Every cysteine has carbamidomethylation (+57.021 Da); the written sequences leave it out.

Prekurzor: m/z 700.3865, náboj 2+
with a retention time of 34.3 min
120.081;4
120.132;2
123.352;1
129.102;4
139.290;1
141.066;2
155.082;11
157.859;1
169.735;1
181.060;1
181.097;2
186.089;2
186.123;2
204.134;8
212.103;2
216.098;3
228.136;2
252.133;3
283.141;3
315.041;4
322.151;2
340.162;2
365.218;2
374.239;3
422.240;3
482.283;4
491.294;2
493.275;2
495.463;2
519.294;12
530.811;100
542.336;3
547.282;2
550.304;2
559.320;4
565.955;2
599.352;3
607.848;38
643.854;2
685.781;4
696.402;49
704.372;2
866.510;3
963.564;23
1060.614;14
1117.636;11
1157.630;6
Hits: {"GGAPGPPGLPGPAGLGK": 0.99}
Modifications: none; Elemental formula: C63H102N18O18; Monoisotopic mass: 1398.7619 Da; Precursor mass error: -2.5 ppm; Share of listed intensity explained: 87%; Bonds covered: 10 of 16; Protein match: Collagen alpha-2(VIII) chain (COL8A2, P25067); Residues: 222-238; Order taken from the database: G1-A3, G8-L9, P12-A13, G14-L15, G16-K17
Fragment matches:
120.081;4 (?)
120.132;2 (?)
123.352;1 (?)
129.102;4 (y1-H2O)
139.290;1 (?)
141.066;2 (?)
155.082;11 (int. PG)
157.859;1 (?)
169.735;1 (?)
181.060;1 (?)
181.097;2 (?)
186.089;2 (b3)
186.123;2 (y2-H2O)
204.134;8 (y2)
212.103;2 (?)
216.098;3 (?)
228.136;2 (int. GLG)
252.133;3 (int. PGP)
283.141;3 (b4)
315.041;4 (?)
322.151;2 (b5-H2O)
340.162;2 (b5)
365.218;2 (int. PPGL)
374.239;3 (y4)
422.240;3 (int. PGLPG)
482.283;4 (y11^2)
491.294;2 (?)
493.275;2 (int. PGPAGL)
495.463;2 (?)
519.294;12 (int. PGPPGL)
530.811;100 (y12^2)
542.336;3 (y6)
547.282;2 (?)
550.304;2 (?)
559.320;4 (y13^2)
565.955;2 (?)
599.352;3 (y7)
607.848;38 (y14^2)
643.854;2 (?)
685.781;4 (?)
696.402;49 (y8)
704.372;2 (b9)
866.510;3 (y10)
963.564;23 (y11)
1060.614;14 (y12)
1117.636;11 (y13)
1157.630;6 (?)

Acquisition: The biological material was derived from Homo sapiens. Fragmentation used: HCD.